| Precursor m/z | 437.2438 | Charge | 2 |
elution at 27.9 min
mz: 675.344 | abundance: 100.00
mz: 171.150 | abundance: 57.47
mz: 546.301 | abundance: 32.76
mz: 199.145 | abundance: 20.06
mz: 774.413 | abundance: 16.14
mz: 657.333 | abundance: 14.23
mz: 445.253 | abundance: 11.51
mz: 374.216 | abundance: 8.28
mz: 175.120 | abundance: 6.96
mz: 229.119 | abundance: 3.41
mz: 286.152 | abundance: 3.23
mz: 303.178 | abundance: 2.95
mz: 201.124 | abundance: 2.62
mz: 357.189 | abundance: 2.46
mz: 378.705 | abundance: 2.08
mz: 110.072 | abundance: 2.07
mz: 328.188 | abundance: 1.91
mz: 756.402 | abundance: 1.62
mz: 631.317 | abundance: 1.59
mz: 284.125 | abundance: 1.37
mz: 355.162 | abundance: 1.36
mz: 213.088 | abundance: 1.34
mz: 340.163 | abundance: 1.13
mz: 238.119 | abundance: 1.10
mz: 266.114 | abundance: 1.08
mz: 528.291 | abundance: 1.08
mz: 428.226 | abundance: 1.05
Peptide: VVETAAQR (0.99)
PTMs: none; Calculated monoisotopic mass: 872.4716 Da; Precursor error: +1.7 ppm; Cleavages seen: 7 of 7; Measured neutral mass: 872.473 Da; Order taken from the database: none
Ions assigned: a2 at 171.150 | y1 at 175.120 | b2 at 199.145 | VE-CO internal at 201.124 | VE internal at 229.119 | y2-NH3 at 286.152 | y2 at 303.178 | b3 at 328.188 | y3-NH3 at 357.189 | y3 at 374.216 | y7-H2O²⁺ at 378.705 | y4-NH3 at 428.226 | y4 at 445.253 | y5-H2O at 528.291 | y5 at 546.301 | y6-H2O at 657.333 | y6 at 675.344 | y7-H2O at 756.402 | y7 at 774.413

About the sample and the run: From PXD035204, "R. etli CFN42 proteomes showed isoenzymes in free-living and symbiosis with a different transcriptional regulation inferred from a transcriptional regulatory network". Organism: Rhizobium etli CFN 42. Cells lysed in urea/CHAPS, reduced, alkylated with IAA, ethanol-precipitated, lysines chemically acetylated, trypsin-digested, SDC removed; nano-LC-MS/MS on Orbitrap, MaxQuant label-free identification. Sample details: strain: CFN42; material: free-living cells; setting: free-living culture; time: 6 h growth; medium: minimal medium with ammonium chloride and succinate. Digest: trypsin. Which instrument and fragmentation? LTQ and HCD.